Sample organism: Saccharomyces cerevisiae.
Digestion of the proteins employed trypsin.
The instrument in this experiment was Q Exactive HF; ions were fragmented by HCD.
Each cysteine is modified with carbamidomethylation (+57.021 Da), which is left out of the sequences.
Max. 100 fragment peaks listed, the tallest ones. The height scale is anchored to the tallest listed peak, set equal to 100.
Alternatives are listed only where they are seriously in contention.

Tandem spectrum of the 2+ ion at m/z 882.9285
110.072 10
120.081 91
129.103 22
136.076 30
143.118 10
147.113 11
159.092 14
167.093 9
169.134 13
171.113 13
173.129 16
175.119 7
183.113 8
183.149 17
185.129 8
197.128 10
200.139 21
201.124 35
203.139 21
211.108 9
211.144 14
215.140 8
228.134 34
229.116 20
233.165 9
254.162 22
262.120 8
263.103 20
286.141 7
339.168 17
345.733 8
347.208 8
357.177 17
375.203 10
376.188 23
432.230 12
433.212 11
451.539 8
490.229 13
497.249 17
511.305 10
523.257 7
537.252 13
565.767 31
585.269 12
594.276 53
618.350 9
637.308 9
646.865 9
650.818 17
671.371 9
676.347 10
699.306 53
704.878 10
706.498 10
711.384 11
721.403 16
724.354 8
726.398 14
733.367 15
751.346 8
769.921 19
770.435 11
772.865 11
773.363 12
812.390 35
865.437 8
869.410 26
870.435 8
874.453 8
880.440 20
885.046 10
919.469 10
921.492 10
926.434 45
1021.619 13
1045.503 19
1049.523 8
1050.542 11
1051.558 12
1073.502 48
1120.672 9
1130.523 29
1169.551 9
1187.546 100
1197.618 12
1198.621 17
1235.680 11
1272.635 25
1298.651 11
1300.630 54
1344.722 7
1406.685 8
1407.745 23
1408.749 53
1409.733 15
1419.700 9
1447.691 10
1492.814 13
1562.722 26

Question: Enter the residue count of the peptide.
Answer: Length: 18 residues.

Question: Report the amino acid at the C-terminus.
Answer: Residue: alanine (A).

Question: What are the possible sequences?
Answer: RPGADSDIGGFGGLFDLA
Assignment confidence: 99%

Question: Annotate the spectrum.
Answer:
* 203.139 = y2
* 254.162 = b2
* 497.249 = b5
* 699.306 = b7
* 812.390 = b8
* 869.410 = b9
* 926.434 = b10
* 1073.502 = b11
* 537.252 = b11^2+
* 1130.523 = b12
* 565.767 = b12^2+
* 1187.546 = b13
* 594.276 = b13^2+
* 1300.630 = b14
* 650.818 = b14^2+
* 1447.691 = b15
* 724.354 = b15^2+
* 1562.722 = b16
* 185.129 = y2-H2O
* 585.269 = b13-H2O^2+
* 772.865 = b16-H2O^2+
* 1045.503 = a11
* 1272.635 = a14
* 1419.700 = a15
* 143.118 = int IG-CO
* 171.113 = int IG
* 201.124 = int DI-CO
* 228.134 = int IGG
* 229.116 = int DI
* 262.120 = int GGF
* 263.103 = int FD
* 286.141 = int DIG
* 375.203 = int IGGF
* 376.188 = int LFD
* 433.212 = int GLFD
* 120.081 = F immonium
* 773.363 = b16-H2O^2+ isotope

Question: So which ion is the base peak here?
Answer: m/z 1187.546 is due to b13, that is, the first 13 residues (RPGADSDIGGFGG), charge 1+.

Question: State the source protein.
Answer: Bifunctional purine biosynthetic protein ADE5,7 (ADE57, P07244), residues 478 to 495.